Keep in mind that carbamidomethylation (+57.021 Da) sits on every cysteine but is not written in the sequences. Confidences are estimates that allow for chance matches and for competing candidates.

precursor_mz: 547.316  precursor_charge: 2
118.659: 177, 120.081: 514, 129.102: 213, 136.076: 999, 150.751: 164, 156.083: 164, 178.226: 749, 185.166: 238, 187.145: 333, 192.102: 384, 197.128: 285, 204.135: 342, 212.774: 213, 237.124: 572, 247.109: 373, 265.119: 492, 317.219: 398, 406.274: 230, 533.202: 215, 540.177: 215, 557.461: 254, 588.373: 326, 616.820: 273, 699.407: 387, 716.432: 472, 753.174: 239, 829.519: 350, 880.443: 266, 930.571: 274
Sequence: YTIQSALIGK (prob. 0.99)
Modifications: none; Chemical formula: C50H84N12O15; Share of listed intensity explained: 51%; Cleavages seen: 6 of 9; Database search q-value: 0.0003; Protein's organism: Plasmodium berghei
Matched peaks:
118.659: 177 = n/a, 120.081: 514 = n/a, 129.102: 213 = y1-H2O, 136.076: 999 = Imm-Y, 150.751: 164 = n/a, 156.083: 164 = n/a, 178.226: 749 = n/a, 185.166: 238 = n/a, 187.145: 333 = n/a, 192.102: 384 = n/a, 197.128: 285 = n/a, 204.135: 342 = y2, 212.774: 213 = n/a, 237.124: 572 = a2, 247.109: 373 = b2-H2O, 265.119: 492 = b2, 317.219: 398 = y3, 406.274: 230 = n/a, 533.202: 215 = n/a, 540.177: 215 = n/a, 557.461: 254 = n/a, 588.373: 326 = y6, 616.820: 273 = n/a, 699.407: 387 = y7-NH3, 716.432: 472 = y7, 753.174: 239 = n/a, 829.519: 350 = y8, 880.443: 266 = n/a, 930.571: 274 = y9

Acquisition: The sample was obtained from Plasmodium berghei ANKA. Sample conditions: strain: ANKA. Enzyme used for proteolysis: trypsin. Instrument for these spectra: Orbitrap Fusion Lumos.